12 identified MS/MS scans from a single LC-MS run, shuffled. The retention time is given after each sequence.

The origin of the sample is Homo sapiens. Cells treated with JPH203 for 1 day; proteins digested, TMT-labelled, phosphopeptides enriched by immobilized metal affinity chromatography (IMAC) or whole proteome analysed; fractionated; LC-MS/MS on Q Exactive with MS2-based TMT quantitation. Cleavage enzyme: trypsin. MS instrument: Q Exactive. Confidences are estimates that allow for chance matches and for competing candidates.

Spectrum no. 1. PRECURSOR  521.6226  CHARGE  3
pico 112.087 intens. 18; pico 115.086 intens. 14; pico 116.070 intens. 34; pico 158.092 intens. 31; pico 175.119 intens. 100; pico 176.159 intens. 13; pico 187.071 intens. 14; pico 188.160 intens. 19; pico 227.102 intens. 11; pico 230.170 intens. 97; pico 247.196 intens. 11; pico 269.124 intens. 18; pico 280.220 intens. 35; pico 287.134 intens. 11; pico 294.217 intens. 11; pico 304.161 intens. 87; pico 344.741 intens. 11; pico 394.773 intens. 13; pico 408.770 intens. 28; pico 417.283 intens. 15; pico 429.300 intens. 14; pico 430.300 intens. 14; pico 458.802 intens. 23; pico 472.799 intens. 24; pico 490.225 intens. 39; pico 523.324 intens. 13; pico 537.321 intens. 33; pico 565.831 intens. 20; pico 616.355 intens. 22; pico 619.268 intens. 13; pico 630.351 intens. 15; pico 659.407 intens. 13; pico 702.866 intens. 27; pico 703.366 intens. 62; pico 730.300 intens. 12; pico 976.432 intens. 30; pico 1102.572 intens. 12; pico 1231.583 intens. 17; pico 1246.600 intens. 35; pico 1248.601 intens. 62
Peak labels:
y1 175.119
cleaved tag 230.170
y2 304.161
y4 490.225
b5^2 537.321
y1-NH3 158.092
y8 976.432
b3^2 408.770
b4^2 472.799
b6^2 565.831
imm R-NH3 112.087
b7^2 630.351
int. EG 187.071
y5 619.268
y6-NH3 730.300
b1^2 294.217
y2-NH3 287.134
b2^2 344.741
Match: (tmt)-K(tmt)TQQEGEER
Certainty: 99%
tR = 33.9 min

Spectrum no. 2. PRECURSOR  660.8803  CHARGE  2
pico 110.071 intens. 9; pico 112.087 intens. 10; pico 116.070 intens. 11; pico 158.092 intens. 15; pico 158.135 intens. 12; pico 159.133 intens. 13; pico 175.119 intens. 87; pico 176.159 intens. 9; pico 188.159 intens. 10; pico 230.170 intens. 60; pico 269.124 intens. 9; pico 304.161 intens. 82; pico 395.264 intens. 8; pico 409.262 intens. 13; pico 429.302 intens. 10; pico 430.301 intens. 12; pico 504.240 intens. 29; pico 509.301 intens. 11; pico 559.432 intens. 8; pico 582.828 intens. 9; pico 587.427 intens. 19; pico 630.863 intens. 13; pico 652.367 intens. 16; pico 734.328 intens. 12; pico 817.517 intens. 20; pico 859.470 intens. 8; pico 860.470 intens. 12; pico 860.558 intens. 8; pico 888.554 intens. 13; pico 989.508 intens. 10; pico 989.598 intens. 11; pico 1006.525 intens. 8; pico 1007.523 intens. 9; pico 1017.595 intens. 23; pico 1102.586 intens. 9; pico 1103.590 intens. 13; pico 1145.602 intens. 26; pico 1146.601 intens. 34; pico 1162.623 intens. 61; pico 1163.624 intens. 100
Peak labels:
y1 175.119
y2 304.161
cleaved tag 230.170
y4 504.240
b5 1017.595
b3 817.517
b1 587.427
precursor-NH3^2 652.367
y1-NH3 158.092
b4 888.554
y6 734.328
a5 989.598
b5^2 509.301
imm R-NH3 112.087
a1 559.432
a4 860.558
Match: (tmt)-K(tmt)TEAEER
Certainty: 99%
tR = 35.5 min

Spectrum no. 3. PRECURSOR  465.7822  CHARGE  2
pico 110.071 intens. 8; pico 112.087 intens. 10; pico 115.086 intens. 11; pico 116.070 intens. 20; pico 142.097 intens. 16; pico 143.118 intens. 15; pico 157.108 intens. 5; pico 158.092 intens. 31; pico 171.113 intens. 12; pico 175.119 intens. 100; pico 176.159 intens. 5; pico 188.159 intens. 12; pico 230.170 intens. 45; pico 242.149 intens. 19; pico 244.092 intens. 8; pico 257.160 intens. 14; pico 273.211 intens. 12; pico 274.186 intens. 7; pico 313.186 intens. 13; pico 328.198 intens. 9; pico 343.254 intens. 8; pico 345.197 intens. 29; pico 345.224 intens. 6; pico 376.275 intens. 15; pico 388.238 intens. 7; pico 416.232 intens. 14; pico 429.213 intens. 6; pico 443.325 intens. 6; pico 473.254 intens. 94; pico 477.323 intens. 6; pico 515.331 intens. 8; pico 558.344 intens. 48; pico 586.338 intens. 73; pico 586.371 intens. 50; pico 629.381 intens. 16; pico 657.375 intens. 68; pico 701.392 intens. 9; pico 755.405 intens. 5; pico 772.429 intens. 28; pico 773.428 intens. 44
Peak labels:
y1 175.119
b3 473.254
b4 586.338
b5 657.375
y6 586.371
a4 558.344
cleaved tag 230.170
y1-NH3 158.092
b1 345.197
int. AGL 242.149
a5 629.381
int. GL-CO 143.118
y2-NH3 257.160
b2 416.232
int. AGLA 313.186
int. GL 171.113
imm R-NH3 112.087
y3-NH3 328.198
y5 515.331
a2 388.238
y2 274.186
y3 345.224
y1-H2O 157.108
Match: (tmt)-DAGLAVR
Certainty: 99%
tR = 51.0 min

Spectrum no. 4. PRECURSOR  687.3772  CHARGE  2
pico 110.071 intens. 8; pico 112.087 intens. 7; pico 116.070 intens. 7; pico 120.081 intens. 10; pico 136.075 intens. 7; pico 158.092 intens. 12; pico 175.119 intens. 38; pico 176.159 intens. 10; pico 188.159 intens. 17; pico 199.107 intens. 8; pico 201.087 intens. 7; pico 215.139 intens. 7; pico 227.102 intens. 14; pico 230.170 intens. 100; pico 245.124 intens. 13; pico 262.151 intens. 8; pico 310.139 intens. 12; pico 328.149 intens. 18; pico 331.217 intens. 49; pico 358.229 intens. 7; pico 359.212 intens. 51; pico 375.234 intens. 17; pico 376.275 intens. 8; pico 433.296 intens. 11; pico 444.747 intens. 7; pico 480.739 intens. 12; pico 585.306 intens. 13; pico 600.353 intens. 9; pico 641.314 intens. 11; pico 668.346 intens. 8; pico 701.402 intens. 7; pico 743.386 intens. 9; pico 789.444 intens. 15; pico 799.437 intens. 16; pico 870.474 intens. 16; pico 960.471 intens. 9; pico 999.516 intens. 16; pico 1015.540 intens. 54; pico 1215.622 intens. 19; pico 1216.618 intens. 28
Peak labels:
cleaved tag 230.170
y9 1015.540
b1 359.212
a1 331.217
y1 175.119
int. PET 328.149
y3 375.234
b5 799.437
b6 870.474
b7 999.516
y7 789.444
int. PE 227.102
b3 585.306
y2-NH3 245.124
y1-NH3 158.092
int. PET-H2O 310.139
int. PETLAE 641.314
b4-H2O 668.346
int. PE-CO 199.107
y2 262.151
int. TL 215.139
imm R-NH3 112.087
int. AE 201.087
Match: (tmt)-EPETLAEISR
Certainty: 99%
tR = 78.8 min

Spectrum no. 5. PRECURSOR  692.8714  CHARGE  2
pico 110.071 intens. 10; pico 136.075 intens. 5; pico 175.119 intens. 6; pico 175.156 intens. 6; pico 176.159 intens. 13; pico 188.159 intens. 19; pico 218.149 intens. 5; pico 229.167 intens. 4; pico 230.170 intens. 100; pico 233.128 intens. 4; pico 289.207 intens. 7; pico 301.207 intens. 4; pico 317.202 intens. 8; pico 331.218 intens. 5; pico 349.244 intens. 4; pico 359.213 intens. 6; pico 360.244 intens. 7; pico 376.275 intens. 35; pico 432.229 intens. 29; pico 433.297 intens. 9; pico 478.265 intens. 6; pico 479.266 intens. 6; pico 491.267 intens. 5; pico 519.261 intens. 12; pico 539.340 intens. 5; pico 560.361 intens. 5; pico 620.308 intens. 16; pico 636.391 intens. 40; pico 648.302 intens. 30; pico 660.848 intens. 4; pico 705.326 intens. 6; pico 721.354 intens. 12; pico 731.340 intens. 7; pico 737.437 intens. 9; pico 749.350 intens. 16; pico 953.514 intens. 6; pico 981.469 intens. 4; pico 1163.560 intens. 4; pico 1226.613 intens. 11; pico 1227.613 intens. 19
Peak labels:
cleaved tag 230.170
y3 636.391
y1 376.275
b4 648.302
b2 432.229
b5 749.350
a4 620.308
b3 519.261
a5 721.354
y4 737.437
b1 317.202
a1 289.207
b5-H2O 731.340
y6 953.514
a3 491.267
imm Y 136.075
y2 539.340
Match: (tmt)-SDSETPYK(tmt)
Certainty: 99%
tR = 54.9 min

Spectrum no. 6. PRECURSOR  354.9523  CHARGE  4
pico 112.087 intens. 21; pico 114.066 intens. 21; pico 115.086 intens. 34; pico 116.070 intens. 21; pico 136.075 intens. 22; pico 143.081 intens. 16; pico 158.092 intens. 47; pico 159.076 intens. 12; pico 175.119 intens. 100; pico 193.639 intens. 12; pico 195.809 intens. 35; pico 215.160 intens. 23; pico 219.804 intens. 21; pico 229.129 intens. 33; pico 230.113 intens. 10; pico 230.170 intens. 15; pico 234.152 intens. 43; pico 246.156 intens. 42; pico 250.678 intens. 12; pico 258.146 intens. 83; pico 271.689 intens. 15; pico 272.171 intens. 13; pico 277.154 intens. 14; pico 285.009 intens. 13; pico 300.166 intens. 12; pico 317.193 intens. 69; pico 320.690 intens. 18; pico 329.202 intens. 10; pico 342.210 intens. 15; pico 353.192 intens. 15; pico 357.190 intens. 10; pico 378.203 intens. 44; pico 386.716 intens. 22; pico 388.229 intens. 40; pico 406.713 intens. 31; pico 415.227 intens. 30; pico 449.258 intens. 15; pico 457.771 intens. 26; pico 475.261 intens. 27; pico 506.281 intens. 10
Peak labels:
y1 175.119
b4^3 258.146
y3 317.193
y1-NH3 158.092
b4-NH3^2 378.203
y2 246.156
y4 388.229
int. AA-CO 115.086
y2-NH3 229.129
b5-NH3^2 406.713
b5^2 415.227
y5 475.261
b4^2 386.716
b3^3 219.804
imm R-NH3 112.087
b3-NH3^2 320.690
int. AA 143.081
cleaved tag 230.170
b2^2 271.689
b5^3 277.154
int. SA 159.076
b1^2 193.639
y3-NH3 300.166
int. SAA 230.113
b7-H2O^2 506.281
b3^2 329.202
Match: (tmt)-RRDDGLSAAAR
Certainty: 99%
tR = 34.1 min

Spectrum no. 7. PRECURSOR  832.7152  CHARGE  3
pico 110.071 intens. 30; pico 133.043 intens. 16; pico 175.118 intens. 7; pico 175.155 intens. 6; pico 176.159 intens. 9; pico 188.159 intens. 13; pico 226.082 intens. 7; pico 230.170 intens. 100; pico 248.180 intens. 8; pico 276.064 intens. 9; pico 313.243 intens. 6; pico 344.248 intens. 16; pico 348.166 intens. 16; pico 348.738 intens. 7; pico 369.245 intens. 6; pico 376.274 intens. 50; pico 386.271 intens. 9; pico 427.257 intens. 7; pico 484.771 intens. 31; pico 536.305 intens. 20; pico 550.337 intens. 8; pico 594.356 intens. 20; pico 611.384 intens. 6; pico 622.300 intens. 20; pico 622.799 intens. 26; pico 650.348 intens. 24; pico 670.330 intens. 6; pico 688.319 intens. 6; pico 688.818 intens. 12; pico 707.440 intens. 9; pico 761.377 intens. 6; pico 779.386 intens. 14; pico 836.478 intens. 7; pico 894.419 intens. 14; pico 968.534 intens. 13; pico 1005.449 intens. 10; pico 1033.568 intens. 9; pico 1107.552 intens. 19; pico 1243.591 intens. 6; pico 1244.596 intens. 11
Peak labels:
cleaved tag 230.170
y1 376.274
b7^2 484.771
b9^2 iso1 622.799
y3 650.348
b4-NH3 594.356
b9^2 622.300
y2 536.305
imm C(cam) 133.043
y4 779.386
y5 894.419
b7 968.534
y6-NH3 1005.449
b5-NH3 707.440
int. DC(cam) 276.064
b1 386.271
b6^2 427.257
b6-NH3 836.478
b4 611.384
b9 1243.591
y4-H2O 761.377
Match: (tmt)-RGPALEDC(cam)DC(cam)AQDENC(cam)K(tmt)
Certainty: 99%
tR = 58.6 min

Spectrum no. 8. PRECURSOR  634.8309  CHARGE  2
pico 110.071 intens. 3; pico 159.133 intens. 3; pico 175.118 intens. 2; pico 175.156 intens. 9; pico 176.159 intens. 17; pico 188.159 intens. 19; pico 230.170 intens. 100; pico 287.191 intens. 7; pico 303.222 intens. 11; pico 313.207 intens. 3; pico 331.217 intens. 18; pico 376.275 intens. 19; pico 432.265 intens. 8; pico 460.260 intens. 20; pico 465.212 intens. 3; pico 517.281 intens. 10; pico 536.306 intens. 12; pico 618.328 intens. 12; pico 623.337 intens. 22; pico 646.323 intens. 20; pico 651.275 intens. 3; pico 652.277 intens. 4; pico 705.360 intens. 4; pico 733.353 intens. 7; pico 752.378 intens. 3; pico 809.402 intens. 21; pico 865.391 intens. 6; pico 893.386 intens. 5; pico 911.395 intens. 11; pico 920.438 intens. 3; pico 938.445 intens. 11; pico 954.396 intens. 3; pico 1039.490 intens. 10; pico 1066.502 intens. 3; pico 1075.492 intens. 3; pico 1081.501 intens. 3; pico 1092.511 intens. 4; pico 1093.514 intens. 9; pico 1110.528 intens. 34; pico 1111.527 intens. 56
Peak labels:
cleaved tag 230.170
y3 623.337
y5 809.402
b4 646.323
b2 460.260
y1 376.275
b1 331.217
y2 536.306
a4 618.328
y6 938.445
a1 303.222
b3 517.281
a2 432.265
b5 733.353
a6 865.391
b6 893.386
a5 705.360
y4 752.378
y6-H2O 920.438
Match: (tmt)-TEGESC(cam)K(tmt)
Certainty: 99%
tR = 38.9 min

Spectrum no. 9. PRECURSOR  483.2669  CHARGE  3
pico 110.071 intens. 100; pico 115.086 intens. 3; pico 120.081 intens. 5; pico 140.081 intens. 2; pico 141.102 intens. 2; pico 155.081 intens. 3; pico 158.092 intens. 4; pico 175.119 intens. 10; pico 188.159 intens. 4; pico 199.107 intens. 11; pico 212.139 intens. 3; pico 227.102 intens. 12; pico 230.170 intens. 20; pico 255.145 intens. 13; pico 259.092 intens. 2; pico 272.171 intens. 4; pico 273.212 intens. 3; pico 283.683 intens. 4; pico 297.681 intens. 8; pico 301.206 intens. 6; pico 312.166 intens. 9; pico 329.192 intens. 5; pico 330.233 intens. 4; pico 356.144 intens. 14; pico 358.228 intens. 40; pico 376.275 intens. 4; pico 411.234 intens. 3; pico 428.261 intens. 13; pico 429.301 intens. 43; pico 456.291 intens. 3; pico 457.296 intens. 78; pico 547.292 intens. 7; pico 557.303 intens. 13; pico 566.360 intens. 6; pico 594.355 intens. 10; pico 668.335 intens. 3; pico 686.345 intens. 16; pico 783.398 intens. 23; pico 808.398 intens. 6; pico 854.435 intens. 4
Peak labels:
imm H 110.071
b3 457.296
a3 429.301
b2 358.228
y7 783.398
cleaved tag 230.170
y6 686.345
int. PEE 356.144
y4 428.261
y5 557.303
y2-NH3 255.145
int. PE 227.102
int. PE-CO 199.107
b4 594.355
y1 175.119
y3-NH3 312.166
b4^2 297.681
b1 301.206
a4 566.360
y3 329.192
y8 854.435
y1-NH3 158.092
a2 330.233
y2 272.171
y6-H2O 668.335
a1 273.212
y4-NH3 411.234
int. GP 155.081
int. EE 259.092
Match: (tmt)-AGVHAPEEVGPR
Certainty: 99%
tR = 51.8 min

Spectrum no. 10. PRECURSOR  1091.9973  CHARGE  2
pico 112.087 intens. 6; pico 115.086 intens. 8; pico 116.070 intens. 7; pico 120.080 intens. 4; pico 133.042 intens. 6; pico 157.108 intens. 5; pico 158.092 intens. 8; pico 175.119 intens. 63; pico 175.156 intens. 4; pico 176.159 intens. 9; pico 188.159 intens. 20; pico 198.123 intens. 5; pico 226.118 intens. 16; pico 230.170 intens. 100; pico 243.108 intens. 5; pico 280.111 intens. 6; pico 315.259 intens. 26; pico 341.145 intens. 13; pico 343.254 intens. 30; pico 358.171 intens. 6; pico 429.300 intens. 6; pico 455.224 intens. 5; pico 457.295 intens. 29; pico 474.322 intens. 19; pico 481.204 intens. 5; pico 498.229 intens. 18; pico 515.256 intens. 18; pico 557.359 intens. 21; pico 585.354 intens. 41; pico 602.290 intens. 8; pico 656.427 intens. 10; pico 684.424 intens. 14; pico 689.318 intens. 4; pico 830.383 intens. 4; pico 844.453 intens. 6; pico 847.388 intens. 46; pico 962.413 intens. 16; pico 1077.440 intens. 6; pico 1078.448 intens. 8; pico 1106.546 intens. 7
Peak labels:
cleaved tag 230.170
y1 175.119
y8 847.388
b3 585.354
b1 343.254
b2 457.295
a1 315.259
a3 557.359
y4-NH3 498.229
y4 515.256
int. PQ 226.118
y9 962.413
b4 684.424
int. PQD 341.145
a4 656.427
y5 602.290
y1-NH3 158.092
b7 1106.546
b5 844.453
imm R-NH3 112.087
a2 429.300
imm C(cam) 133.042
y10 1077.440
int. NQ 243.108
y1-H2O 157.108
int. PQ-CO 198.123
y6 689.318
imm F 120.080
Match: (tmt)-LNQVC(cam)FDDDGTSSPQDR
Certainty: 99%
tR = 82.8 min

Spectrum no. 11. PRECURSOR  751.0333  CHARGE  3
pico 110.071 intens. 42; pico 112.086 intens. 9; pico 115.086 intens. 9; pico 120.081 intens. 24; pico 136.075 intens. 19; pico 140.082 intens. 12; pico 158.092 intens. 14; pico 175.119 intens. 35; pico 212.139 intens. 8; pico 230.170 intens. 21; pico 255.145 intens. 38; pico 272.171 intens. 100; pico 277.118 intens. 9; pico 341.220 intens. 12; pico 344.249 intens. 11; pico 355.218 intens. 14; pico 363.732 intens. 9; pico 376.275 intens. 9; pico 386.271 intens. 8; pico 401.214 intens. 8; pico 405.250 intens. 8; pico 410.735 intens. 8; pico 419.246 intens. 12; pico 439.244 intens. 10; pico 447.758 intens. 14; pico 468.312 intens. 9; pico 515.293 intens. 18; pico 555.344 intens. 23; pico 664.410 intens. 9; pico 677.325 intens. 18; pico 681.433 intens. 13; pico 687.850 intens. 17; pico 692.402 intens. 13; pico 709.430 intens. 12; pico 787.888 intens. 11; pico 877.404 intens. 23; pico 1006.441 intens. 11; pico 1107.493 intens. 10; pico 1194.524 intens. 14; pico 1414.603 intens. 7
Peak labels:
y2 272.171
imm H 110.071
y2-NH3 255.145
y1 175.119
imm F 120.081
b3-NH3 555.344
y7 877.404
cleaved tag 230.170
imm Y 136.075
y5 677.325
b10^2 687.850
y10 1194.524
y1-NH3 158.092
b4^2 355.218
b6^2 447.758
b4-NH3 692.402
a4 681.433
b5^2 419.246
b4 709.430
b12^2 787.888
y8 1006.441
b6-NH3^2 439.244
y9 1107.493
int. EF 277.118
b2-NH3 468.312
imm R-NH3 112.086
y3 401.214
b5-NH3^2 410.735
b1 386.271
y12 1414.603
Match: (tmt)-RVSHQGYSTEAEFEEPR
Certainty: 99%
tR = 57.7 min

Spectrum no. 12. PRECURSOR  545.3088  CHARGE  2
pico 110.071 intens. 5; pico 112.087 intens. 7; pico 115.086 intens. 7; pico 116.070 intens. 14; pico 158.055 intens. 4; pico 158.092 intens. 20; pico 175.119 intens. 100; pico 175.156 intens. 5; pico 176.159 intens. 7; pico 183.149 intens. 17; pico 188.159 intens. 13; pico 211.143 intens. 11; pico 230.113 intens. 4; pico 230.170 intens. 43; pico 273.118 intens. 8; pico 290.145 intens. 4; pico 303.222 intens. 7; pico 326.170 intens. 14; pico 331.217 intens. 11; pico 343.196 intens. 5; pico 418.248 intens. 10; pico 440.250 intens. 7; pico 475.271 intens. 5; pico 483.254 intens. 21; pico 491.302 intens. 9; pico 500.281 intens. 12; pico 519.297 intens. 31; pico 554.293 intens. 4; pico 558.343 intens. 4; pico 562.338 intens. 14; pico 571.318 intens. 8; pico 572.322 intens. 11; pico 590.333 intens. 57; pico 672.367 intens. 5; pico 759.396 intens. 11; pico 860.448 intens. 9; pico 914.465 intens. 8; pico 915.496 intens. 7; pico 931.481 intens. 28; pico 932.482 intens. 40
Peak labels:
y1 175.119
b4 590.333
cleaved tag 230.170
b3 519.297
y4-NH3 483.254
y1-NH3 158.092
int. PL-CO 183.149
a4 562.338
int. PLD 326.170
y4 500.281
b1 331.217
y7 759.396
int. PL 211.143
b4-H2O 572.322
b2 418.248
a3 491.302
y5 571.318
y2-NH3 273.118
imm R-NH3 112.087
a1 303.222
b7 915.496
y6 672.367
y5-NH3 554.293
y2 290.145
Match: (tmt)-TSTAPLDR
Certainty: 99%
tR = 45.1 min